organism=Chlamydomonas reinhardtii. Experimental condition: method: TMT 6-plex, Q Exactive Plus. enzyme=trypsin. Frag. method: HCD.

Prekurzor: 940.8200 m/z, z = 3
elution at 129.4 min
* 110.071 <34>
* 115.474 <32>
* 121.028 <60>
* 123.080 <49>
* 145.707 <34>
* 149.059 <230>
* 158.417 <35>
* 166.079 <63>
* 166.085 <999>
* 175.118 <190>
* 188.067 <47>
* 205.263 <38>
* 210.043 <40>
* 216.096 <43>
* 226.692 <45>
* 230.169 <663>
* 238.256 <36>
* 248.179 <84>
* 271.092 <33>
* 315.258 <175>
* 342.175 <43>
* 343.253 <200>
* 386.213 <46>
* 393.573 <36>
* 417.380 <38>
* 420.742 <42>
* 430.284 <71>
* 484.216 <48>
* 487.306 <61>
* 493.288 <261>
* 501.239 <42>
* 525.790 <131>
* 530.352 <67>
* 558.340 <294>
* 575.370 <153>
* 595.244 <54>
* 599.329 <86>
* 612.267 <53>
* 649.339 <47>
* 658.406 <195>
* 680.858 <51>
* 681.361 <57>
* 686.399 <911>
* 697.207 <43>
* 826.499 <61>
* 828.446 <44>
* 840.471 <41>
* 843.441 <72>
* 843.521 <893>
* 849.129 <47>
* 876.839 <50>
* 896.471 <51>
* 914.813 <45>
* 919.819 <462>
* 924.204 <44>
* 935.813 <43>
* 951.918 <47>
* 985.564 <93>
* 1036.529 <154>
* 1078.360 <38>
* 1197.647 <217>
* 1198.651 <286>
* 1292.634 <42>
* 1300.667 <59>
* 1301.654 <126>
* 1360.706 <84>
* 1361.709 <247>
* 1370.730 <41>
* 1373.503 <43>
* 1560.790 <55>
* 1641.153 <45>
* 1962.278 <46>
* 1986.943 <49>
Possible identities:
* [TMT6plex]-ISGAQPGSGANQVYPDK[TMT6plex]QNM[Oxidation]QR	0.90
Modified residues: a TMT 6/10/11-plex tag on the N-terminus, a TMT 6/10/11-plex tag on K17 and oxidation on M20; Molecular formula: C113[13C]8H196N34[15N]2O39S; Calculated mass: 2819.4390 Da; Explained intensity: 39%; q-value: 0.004; Protein's organism: Chlamydomonas reinhardtii; Order not fixed by the main ion series: P6-G7, S8-Q21
Ions assigned:
ion	m/z
y1	175.12
internal SGA	216.10
whole tag	230.17
a1	315.26
internal NQV	342.18
b1	343.25
y3-CH4SO	386.21
b2	430.28
internal PGSGAN	484.22
b3	487.31
b4	558.34
a5	658.41
b5	686.40
b7	840.47
y6-CH4SO	985.56
y8-CH4SO	1197.65
y8-CH4SO M+1	1198.65
y9-CH4SO	1360.71